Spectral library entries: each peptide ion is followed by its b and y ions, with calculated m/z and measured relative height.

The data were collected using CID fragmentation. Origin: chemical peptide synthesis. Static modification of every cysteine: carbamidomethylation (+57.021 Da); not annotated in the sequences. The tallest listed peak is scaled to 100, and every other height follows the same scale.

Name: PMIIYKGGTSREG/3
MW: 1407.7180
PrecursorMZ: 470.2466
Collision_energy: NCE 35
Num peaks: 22
229.101 21 b2
342.185 10 b3
361.183 1 y3
373.717 2 b6^2
396.204 9 y8^2
402.228 2 b7^2
430.739 2 b8^2
448.215 15 y4
455.269 8 b4
477.736 13 y9^2
534.278 32 y10^2
549.263 3 y5
590.820 100 y11^2
602.829 1 b11^2
606.284 5 y6
618.332 6 b5
656.340 58 y12^2
663.306 32 y7
667.350 4 b12^2
746.427 2 b6
791.401 4 y8
954.464 3 y9

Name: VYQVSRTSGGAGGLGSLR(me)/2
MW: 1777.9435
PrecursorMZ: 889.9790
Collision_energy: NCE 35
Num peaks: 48
263.139 6 b2
302.219 3 y2
389.251 3 y3
391.198 32 b3
401.233 2 y9^2
429.743 7 y10^2
446.272 10 y4
473.259 1 y11^2
490.266 11 b4
518.265 3 b10^2
523.783 2 y12^2
553.783 3 b11^2
559.356 8 y5
577.298 11 b5
582.294 3 b12^2
601.834 9 y13^2
610.805 6 b13^2
616.378 17 y6
645.350 13 y14^2
667.347 6 b14^2
673.399 31 y7
694.884 13 y15^2
695.857 6 b15^2
733.399 36 b6
739.373 6 b16^2
744.436 15 y8
758.913 17 y16^2
795.915 4 b17^2
801.458 26 y9
834.447 18 b7
840.445 13 y17^2
858.479 78 y10
921.479 19 b8
945.511 65 y11
978.500 14 b9
1035.522 12 b10
1046.559 100 y12
1106.559 28 b11
1163.580 22 b12
1202.660 4 y13
1220.602 28 b13
1289.692 3 y14
1333.686 40 b14
1388.760 3 y15
1390.707 18 b15
1477.739 25 b16
1516.819 3 y16
1590.823 61 b17

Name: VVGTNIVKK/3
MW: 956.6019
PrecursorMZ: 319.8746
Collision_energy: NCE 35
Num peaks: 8
147.113 2 y1
199.144 13 b2
301.205 4 y5^2
357.213 3 b4
374.276 2 y3
380.240 100 y7^2
406.255 2 b8^2
429.774 12 y8^2

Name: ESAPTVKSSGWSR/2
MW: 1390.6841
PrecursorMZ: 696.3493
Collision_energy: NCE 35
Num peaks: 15
448.230 2 y3
453.743 2 y8^2
504.267 2 y9^2
505.252 8 y4
552.793 100 y10^2
585.288 10 b6
588.312 38 y11^2
592.284 18 y5
631.828 38 y12^2
679.316 73 y6
800.415 2 b8
807.411 73 y7
906.479 20 y8
1007.527 10 y9
1104.580 27 y10

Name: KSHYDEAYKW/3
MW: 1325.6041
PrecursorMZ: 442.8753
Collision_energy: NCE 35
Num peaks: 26
205.097 61 y1
248.631 9 y3^2
258.632 7 b4^2
284.150 18 y4^2
316.145 100 b5^2
333.192 32 y2
348.671 5 y5^2
353.193 41 b3
380.667 41 b6^2
406.185 11 y6^2
416.185 73 b7^2
487.716 45 y7^2
496.255 89 y3
497.717 34 b8^2
516.257 7 b4
556.246 9 y8^2
561.764 32 b9^2
567.293 89 y4
599.762 75 y9^2
631.283 9 b5
696.335 77 y5
760.326 5 b6
811.362 25 y6
831.363 7 b7
974.425 5 y7
994.427 27 b8

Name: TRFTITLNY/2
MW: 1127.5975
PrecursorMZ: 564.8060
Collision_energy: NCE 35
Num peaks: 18
182.081 22 y1
258.156 7 b2
296.124 58 y2
310.182 2 b5^2
405.224 4 b3
409.208 19 y3
417.248 82 b7^2
474.269 95 b8^2
506.272 11 b4
510.256 62 y4
514.282 3 y8^2
619.356 93 b5
623.340 6 y5
720.404 41 b6
724.388 2 y6
833.488 100 b7
871.456 10 y7
947.531 54 b8

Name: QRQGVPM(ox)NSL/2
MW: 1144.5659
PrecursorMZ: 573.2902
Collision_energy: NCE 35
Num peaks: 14
219.134 4 y2
285.167 26 b2
333.177 9 y3
413.226 9 b3
464.227 35 b8^2
470.247 26 b4
480.212 13 y4
507.743 100 b9^2
569.315 9 b5
577.265 22 y5
676.333 4 y6
733.355 4 y7
813.404 13 b7
861.413 13 y8

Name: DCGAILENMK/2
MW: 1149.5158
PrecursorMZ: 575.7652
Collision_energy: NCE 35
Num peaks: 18
276.065 16 b2
278.153 2 y2
317.665 3 y5^2
333.086 12 b3
374.207 1 y6^2
392.196 13 y3
404.123 32 b4
517.208 36 b5
518.252 19 y9^2
521.239 29 y4
630.292 20 b6
634.323 100 y5
747.407 50 y6
759.334 11 b7
818.444 9 y7
873.377 3 b8
875.466 49 y8
1004.418 5 b9

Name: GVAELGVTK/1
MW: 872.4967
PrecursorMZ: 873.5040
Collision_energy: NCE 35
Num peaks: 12
248.160 3 y2
347.229 11 y3
357.177 9 b4
404.250 69 y4
470.261 21 b5
517.334 100 y5
527.282 52 b6
626.351 51 b7
646.377 33 y6
717.414 47 y7
727.398 39 b8
816.483 1 y8

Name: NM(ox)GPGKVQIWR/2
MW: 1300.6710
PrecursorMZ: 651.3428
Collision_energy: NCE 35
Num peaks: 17
262.086 15 b2
361.198 23 y2
474.282 23 y3
492.293 23 y8^2
520.804 100 y9^2
594.321 69 y10^2
601.276 46 b6
602.341 85 y4
700.345 15 b7
701.409 62 y5
828.403 8 b8
829.504 15 y6
886.526 8 y7
941.487 15 b9
983.578 38 y8
1040.600 62 y9
1127.567 8 b10

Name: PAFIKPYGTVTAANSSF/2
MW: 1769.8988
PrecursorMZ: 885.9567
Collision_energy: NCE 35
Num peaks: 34
316.166 10 b3
340.150 2 y3
429.250 14 b4
454.193 4 y4
525.230 6 y5
557.345 15 b5
588.327 3 b11^2
596.267 5 y6
623.845 5 b12^2
654.397 7 b6
659.364 5 b13^2
671.836 7 y13^2
697.315 15 y7
716.385 20 b14^2
728.378 4 y14^2
759.901 34 b15^2
796.384 8 y8
801.912 7 y15^2
803.417 100 b16^2
817.461 11 b7
837.430 5 y16^2
874.482 4 b8
954.453 6 y10
975.530 10 b9
1074.598 37 b10
1117.516 1 y11
1175.646 22 b11
1214.569 42 y12
1246.683 31 b12
1317.720 30 b13
1342.664 16 y13
1431.763 5 b14
1455.748 4 y14
1602.816 2 y15

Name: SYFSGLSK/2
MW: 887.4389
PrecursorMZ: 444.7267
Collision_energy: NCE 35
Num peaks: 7
251.103 30 b2
398.171 5 b3
401.211 1 y7^2
404.250 2 y4
485.203 1 b4
491.282 10 y5
638.351 100 y6

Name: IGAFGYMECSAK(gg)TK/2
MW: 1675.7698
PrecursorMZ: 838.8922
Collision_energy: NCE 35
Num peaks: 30
242.150 2 b3
248.160 4 y2
389.218 4 b4
446.240 3 b5
469.224 3 y7^2
490.298 21 y3
534.744 2 y8^2
561.336 15 y4
609.303 16 b6
616.276 8 y9^2
644.787 10 y10^2
648.367 27 y5
715.316 2 b12^2
718.321 65 y11^2
740.344 13 b7
753.839 28 y12^2
765.839 5 b13^2
782.350 36 y13^2
808.398 62 y6
869.386 9 b8
937.441 72 y7
1029.417 6 b9
1068.481 100 y8
1116.449 3 b10
1187.486 8 b11
1231.545 32 y9
1288.566 62 y10
1429.624 22 b12
1435.634 4 y11
1530.672 8 b13

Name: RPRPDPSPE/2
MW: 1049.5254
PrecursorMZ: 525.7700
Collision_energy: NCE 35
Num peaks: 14
245.113 60 y2
254.161 6 b2
311.675 56 b5^2
332.145 3 y3
403.717 5 b7^2
410.262 4 b3
429.198 57 y4
447.719 2 y8^2
452.243 2 b8^2
507.315 4 b4
622.342 100 b5
641.278 2 y6
797.379 4 y7
894.432 2 y8